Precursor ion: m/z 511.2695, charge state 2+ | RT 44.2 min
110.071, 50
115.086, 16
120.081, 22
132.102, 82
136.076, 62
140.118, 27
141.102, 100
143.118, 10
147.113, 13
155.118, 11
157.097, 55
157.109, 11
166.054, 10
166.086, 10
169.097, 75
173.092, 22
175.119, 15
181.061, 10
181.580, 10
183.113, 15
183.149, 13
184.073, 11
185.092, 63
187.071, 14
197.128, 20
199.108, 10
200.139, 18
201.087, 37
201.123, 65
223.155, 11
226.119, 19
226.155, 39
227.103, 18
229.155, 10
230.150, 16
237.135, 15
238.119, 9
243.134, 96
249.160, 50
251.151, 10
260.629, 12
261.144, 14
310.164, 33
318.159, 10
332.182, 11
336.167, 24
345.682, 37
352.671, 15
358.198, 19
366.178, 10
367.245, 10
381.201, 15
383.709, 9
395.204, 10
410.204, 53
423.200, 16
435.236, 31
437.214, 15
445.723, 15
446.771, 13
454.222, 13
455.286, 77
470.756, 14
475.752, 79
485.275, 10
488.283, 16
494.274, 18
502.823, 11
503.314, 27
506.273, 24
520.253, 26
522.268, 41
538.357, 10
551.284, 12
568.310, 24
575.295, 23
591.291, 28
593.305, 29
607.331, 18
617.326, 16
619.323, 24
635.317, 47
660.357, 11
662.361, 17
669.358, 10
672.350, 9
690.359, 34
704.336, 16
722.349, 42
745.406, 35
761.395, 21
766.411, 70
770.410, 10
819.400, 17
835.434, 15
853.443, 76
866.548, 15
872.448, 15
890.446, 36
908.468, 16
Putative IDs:
  APSPTHVAEL: secure, 99%
PTMs: none | Elemental formula: C45H72N12O15 | Calculated mass: 1020.5240 Da | Backbone bonds with an ion: 9 of 9 | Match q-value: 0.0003
Peak identities:
a2	141.102
y2-H2O	243.134
y1	132.102
y9^2	475.752
y8	853.443
b2	169.097
y7	766.411
imm H	110.071
int(PTHVAE)	635.317
b7^2	345.682
b9	890.446
b7	690.359
int(PTHV)	435.236
b6	591.291
int(PSPTH)	520.253
int(PSPTHV)	619.323
int(PTH)	336.167
int(PTHVA)	506.273
y5	568.310
b8	761.395
a7	662.361
int(SPTH)	423.200
int(HVAE)	437.214
b9^2	445.723
b8^2	381.201
y8-H2O	835.434
y2	261.144
y3	332.182
y6	669.358
int(PTH-H2O)	318.159
b7-H2O	672.350
b3-H2O	238.119
y7^2	383.709

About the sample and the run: The biological material was derived from Homo sapiens. Sample conditions: clinical group: metastatic ovarian cancer; extract: HLA class I immunopeptidome. There was no protease digestion in this experiment. MS/MS on Orbitrap Eclipse, fragmentation by HCD.